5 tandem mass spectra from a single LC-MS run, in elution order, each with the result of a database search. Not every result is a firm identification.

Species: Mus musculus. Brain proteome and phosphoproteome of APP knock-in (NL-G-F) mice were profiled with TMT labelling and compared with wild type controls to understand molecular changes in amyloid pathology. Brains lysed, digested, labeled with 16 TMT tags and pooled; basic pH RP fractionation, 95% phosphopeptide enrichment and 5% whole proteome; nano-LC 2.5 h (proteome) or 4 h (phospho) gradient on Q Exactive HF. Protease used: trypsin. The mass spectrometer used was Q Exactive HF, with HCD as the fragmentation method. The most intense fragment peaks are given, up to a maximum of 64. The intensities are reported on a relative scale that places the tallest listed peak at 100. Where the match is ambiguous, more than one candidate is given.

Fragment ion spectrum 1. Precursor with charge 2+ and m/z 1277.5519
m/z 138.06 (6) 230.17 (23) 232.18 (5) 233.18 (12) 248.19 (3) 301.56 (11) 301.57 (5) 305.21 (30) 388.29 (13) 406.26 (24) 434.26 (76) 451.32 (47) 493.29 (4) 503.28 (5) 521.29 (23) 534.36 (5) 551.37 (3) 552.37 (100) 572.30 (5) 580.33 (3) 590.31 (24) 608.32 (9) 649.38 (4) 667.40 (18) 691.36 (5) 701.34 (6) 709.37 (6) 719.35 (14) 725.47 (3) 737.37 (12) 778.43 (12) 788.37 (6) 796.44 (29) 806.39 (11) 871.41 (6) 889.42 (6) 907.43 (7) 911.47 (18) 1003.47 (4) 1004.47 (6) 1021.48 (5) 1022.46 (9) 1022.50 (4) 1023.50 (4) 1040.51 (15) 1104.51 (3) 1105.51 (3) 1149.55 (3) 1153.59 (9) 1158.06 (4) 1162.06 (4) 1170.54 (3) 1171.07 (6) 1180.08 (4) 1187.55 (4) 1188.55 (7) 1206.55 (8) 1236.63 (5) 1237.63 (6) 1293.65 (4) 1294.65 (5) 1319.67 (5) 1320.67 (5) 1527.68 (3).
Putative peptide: [+304.2071]-ESSES[+79.9663]TNTT[+79.9663]IEDEDTK[+304.2071]
Posterior probability: 0.40
Could also be: [+304.2071]-ESSESTNT[+79.9663]T[+79.9663]IEDEDTK[+304.2071], probability 0.25; [+304.2071]-ESSEST[+79.9663]NTT[+79.9663]IEDEDTK[+304.2071], probability 0.20; [+304.2071]-ESSES[+79.9663]TNT[+79.9663]TIEDEDTK[+304.2071], probability 0.05
From protein: Calcium/calmodulin-dependent protein kinase type II subunit alpha (Camk2a, P11798); Neutral mass: 2553.089 Da
Labelled peaks, assuming the first:
451.32 → y1+ +K[+304.2071]
552.37 → y2+ +T
667.40 → y3+ +D
796.44 → y4+ +E
911.47 → y5+ +D
1040.51 → y6+ +E
1153.59 → y7+ +I
434.26 → b1+ +[+304.2071]-E
521.29 → b2+ +S
608.32 → b3+ +S
737.37 → b4+ +E
534.36 → y2-H2O+
649.38 → y3-H2O+
778.43 → y4-H2O+
1022.50 → y6-H2O+
1236.63 → y8-H3PO4+
503.28 → b2-H2O+
590.31 → b3-H2O+
719.35 → b4-H2O+
806.39 → b5-H3PO4+
907.43 → b6-H3PO4+
1021.48 → b7-H3PO4+
406.26 → a1+
493.29 → a2+
580.33 → a3+
709.37 → a4+
305.21 → cleaved tag
1023.50 → y6-H2O+ 13C
1237.63 → y8-H3PO4+ 13C

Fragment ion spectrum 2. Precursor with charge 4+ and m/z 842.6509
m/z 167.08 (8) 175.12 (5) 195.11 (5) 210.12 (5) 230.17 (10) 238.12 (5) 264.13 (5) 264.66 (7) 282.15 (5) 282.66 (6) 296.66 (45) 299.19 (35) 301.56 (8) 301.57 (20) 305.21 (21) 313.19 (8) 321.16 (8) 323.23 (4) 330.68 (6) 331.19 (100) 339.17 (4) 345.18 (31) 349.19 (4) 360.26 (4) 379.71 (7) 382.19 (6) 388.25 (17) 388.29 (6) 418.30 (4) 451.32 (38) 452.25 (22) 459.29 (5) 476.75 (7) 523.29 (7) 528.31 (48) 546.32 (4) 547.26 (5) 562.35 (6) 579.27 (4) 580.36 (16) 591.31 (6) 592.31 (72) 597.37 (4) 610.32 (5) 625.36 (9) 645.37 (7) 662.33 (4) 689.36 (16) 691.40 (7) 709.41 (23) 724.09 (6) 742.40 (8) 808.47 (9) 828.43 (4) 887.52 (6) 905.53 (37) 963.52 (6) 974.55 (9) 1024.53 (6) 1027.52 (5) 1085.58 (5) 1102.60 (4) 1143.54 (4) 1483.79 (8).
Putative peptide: [+304.2071]-M[+15.9949]AS[+79.9663]PPPSGPPSAAHTPFHQS[+79.9663]PVEEK[+304.2071]
Posterior probability: 0.95
Could also be: none close
Modified residues: a TMTpro tag on the N-terminus, oxidation on M1, phosphorylation on S3, phosphorylation on S20 and a TMTpro tag on K25; Chemical formula: C130[13C]14H223N33[15N]4O49P2S; Matched intensity: 42%; From protein: Microtubule-associated protein 1A (Map1a, Q9QYR6); Neutral mass: 3366.574 Da; Order taken from the database: S3-S20
Labelled peaks:
451.32 → y1+ +K[+304.2071]
580.36 → y2+ +E
709.41 → y3+ +E
808.47 → y4+ +V
905.53 → y5+ +P
452.25 → b1+ +[+304.2071]-M[+15.9949]
523.29 → b2+ +A
562.35 → y2-H2O+
691.40 → y3-H2O+
887.52 → y5-H2O+
974.55 → y6-H3PO4+
1102.60 → y7-H3PO4+
1483.79 → y10-H3PO4+
742.40 → y10-H3PO4++
1024.53 → y16-H3PO4++
459.29 → b2-CH4SO+
592.31 → b3-H3PO4+
689.36 → b4-H3PO4+
1027.52 → b8-H3PO4+
264.13 → int(PPS-H2O)
282.15 → int(PPS)
339.17 → int(PPSG)
382.19 → int(PFH)
305.21 → cleaved tag

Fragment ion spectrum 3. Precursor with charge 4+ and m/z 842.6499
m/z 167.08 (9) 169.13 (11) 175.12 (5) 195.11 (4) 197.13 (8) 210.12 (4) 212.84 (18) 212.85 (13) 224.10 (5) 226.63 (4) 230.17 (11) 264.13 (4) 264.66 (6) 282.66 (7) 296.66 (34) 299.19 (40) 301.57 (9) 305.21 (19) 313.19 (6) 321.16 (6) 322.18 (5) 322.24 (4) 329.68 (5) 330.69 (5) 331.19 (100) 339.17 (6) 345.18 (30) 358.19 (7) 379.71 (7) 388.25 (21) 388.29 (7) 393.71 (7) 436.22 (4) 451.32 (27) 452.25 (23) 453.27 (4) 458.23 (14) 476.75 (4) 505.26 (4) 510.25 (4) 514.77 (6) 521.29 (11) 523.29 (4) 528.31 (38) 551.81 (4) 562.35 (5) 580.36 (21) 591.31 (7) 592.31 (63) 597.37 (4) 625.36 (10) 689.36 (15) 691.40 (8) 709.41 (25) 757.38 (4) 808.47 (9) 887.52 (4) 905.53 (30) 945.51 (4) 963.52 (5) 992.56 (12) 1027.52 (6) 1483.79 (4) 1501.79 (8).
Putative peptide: [+304.2071]-M[+15.9949]AS[+79.9663]PPPSGPPSAAHT[+79.9663]PFHQSPVEEK[+304.2071]
Posterior probability: 0.75
Could also be: [+304.2071]-M[+15.9949]AS[+79.9663]PPPSGPPS[+79.9663]AAHTPFHQSPVEEK[+304.2071], probability 0.20
From protein: Microtubule-associated protein 1A (Map1a, Q9QYR6); Neutral mass: 3366.570 Da
Labelled peaks, assuming the first:
451.32 → y1+ +K[+304.2071]
580.36 → y2+ +E
709.41 → y3+ +E
808.47 → y4+ +V
905.53 → y5+ +P
453.27 → y5++
992.56 → y6+ +S
1501.79 → y10+
452.25 → b1+ +[+304.2071]-M[+15.9949]
523.29 → b2+ +A
562.35 → y2-H2O+
691.40 → y3-H2O+
887.52 → y5-H2O+
551.81 → y7-H2O++
1483.79 → y10-H2O+
592.31 → b3-H3PO4+
689.36 → b4-H3PO4+
1027.52 → b8-H3PO4+
339.17 → int(PPSG)
436.22 → int(PPPSG)
510.25 → int(PFHQ)
305.21 → cleaved tag

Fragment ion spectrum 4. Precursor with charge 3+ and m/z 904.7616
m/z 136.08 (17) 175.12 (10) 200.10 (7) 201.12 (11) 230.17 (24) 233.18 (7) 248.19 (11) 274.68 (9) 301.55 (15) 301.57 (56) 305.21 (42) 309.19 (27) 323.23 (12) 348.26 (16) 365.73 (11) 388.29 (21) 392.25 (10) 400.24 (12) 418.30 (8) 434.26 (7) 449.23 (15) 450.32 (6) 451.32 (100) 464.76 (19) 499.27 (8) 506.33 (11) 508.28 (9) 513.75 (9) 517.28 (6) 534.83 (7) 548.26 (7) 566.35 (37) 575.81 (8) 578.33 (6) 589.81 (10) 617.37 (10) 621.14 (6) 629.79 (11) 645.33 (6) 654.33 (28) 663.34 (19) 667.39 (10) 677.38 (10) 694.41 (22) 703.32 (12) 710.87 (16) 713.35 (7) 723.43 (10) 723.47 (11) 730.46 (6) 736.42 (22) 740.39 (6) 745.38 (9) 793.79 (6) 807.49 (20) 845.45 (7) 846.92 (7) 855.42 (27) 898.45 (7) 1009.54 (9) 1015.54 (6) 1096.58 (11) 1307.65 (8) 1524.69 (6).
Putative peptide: [+304.2071]-SRS[+79.9663]LS[+79.9663]ESYELSSDLQDK[+304.2071]
Posterior probability: 0.95
Could also be: none close
Modified residues: a TMTpro tag on the N-terminus, phosphorylation on S3, phosphorylation on S5 and a TMTpro tag on K17; Chemical formula: C96[13C]14H182N24[15N]4O46P2; Matched intensity: 41%; From protein: IQ motif and SEC7 domain-containing protein 1 (Iqsec1, Q8R0S2); Neutral mass: 2711.263 Da; Order taken from the database: S3-L10, S12-D13
Labelled peaks:
451.32 → y1+ +K[+304.2071]
566.35 → y2+ +D
694.41 → y3+ +Q
807.49 → y4+ +L
1009.54 → y6+ +SD
1096.58 → y7+ +S
392.25 → b1+ +[+304.2071]-S
274.68 → b2++ +R
677.38 → y3-NH3+
617.37 → b3-H3PO4+
309.19 → b3-H3PO4++
730.46 → b4-H3PO4+
365.73 → b4-H3PO4++
449.23 → b5-H3PO4++
513.75 → b6-H3PO4++
703.32 → b9-H3PO4++
136.08 → Y immonium
305.21 → cleaved tag

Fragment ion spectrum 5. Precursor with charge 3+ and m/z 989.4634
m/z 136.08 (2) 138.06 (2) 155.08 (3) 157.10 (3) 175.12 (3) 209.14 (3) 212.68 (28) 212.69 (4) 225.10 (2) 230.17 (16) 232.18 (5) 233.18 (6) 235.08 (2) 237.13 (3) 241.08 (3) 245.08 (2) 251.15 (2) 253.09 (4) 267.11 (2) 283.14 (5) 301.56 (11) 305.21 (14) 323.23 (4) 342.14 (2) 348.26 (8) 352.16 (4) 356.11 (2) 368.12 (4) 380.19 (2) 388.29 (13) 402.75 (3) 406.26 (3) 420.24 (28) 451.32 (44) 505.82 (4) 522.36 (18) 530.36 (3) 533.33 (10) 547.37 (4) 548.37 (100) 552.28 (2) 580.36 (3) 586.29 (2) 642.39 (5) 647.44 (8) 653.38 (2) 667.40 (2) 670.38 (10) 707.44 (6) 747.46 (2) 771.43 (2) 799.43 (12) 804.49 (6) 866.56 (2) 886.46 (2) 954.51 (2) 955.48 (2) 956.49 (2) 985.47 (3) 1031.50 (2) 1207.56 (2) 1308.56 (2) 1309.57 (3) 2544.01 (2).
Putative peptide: [+304.2071]-DLHESS[+79.9663]FSLSGS[+79.9663]QIDDHVPK[+304.2071]
Posterior probability: 0.20
Could also be: [+304.2071]-DLHESS[+79.9663]FS[+79.9663]LSGSQIDDHVPK[+304.2071], probability 0.20; [+304.2071]-DLHESS[+79.9663]FSLS[+79.9663]GSQIDDHVPK[+304.2071], probability 0.20; [+304.2071]-DLHESSFS[+79.9663]LSGS[+79.9663]QIDDHVPK[+304.2071], probability 0.15
Neutral mass: 2965.368 Da
Labelled peaks, assuming the first:
451.32 → y1+ +K[+304.2071]
548.37 → y2+ +P
647.44 → y3+ +V
420.24 → b1+ +[+304.2071]-D
533.33 → b2+ +L
670.38 → b3+ +H
799.43 → b4+ +E
886.46 → b5+ +S
530.36 → y2-H2O+
955.48 → b6-H3PO4+
642.39 → a3+
771.43 → a4+
209.14 → int(HV-CO)
225.10 → int(DH-CO)
237.13 → int(HV)
251.15 → int(LH)
253.09 → int(DH)
267.11 → int(HE)
352.16 → int(DHV)
368.12 → int(DDH)
380.19 → int(LHE)
305.21 → cleaved tag
956.49 → b6-H3PO4+ 13C